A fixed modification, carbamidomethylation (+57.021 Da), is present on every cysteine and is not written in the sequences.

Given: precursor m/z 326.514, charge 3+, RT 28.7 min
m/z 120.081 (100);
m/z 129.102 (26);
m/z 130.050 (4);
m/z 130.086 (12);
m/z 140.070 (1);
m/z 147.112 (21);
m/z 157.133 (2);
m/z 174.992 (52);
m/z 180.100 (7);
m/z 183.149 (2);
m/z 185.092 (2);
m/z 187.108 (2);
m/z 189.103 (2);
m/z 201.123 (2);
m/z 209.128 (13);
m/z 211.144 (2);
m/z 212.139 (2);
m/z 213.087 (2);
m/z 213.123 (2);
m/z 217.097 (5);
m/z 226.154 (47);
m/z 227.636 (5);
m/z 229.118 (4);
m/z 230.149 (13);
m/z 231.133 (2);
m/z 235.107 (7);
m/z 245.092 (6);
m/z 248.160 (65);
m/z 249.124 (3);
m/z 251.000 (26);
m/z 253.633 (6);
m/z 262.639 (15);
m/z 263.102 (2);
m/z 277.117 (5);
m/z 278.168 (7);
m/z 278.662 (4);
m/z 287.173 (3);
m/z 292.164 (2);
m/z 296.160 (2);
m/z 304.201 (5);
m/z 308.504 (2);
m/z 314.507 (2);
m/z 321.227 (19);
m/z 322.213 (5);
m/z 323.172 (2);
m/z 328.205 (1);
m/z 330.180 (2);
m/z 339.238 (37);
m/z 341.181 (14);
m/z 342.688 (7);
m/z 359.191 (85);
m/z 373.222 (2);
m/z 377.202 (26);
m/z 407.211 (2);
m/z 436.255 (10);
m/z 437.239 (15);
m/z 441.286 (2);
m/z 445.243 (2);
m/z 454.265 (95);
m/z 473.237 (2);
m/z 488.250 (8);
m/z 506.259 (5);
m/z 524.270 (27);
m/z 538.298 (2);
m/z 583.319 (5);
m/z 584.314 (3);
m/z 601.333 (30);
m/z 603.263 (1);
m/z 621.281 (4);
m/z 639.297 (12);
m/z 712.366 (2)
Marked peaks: y(1) = 147.112 | y(2) = 248.160 | y(3) = 377.202 | y(3) 2+ = 189.103 | y(4) = 524.270 | y(4) 2+ = 262.639 | y(5) = 639.297 | b(2) = 226.154 | b(3) = 339.238 | b(4) = 454.265 | b(4) 2+ = 227.636 | b(5) = 601.333 | y(1)-H2O = 129.102 | y(1)-NH3 = 130.086 | y(2)-H2O = 230.149 | y(2)-NH3 = 231.133 | y(3)-H2O = 359.191 | y(3)-H2O 2+ = 180.100 | y(4)-H2O = 506.259 | y(4)-H2O 2+ = 253.633 | y(5)-H2O = 621.281 | b(2)-NH3 = 209.128 | b(3)-H2O = 321.227 | b(3)-NH3 = 322.213 | b(4)-H2O = 436.255 | b(4)-NH3 = 437.239 | b(5)-H2O = 583.319 | b(5)-H2O 2+ = 292.164 | b(6)-H2O = 712.366 | b(7)-H2O 2+ = 407.211 | internal PL-CO = 183.149 | internal LD-CO = 201.123 | internal PL = 211.144 | internal LD = 229.118 | internal DF-CO = 235.107 | internal FE-CO = 249.124 | internal DF = 263.102 | internal FE = 277.117 | internal PLDF = 473.237 | F immonium = 120.081
Proposed sequence: KPLDFETK
Estimated confidence: 0.99
PTMs: none
Elemental formula: C45H72N10O14
Intensity explained: 81%
Order taken from the database: K1-P2

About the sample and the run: The biological material was derived from Homo sapiens. The peptides result from digestion with trypsin. The experiment used HCD for fragmentation.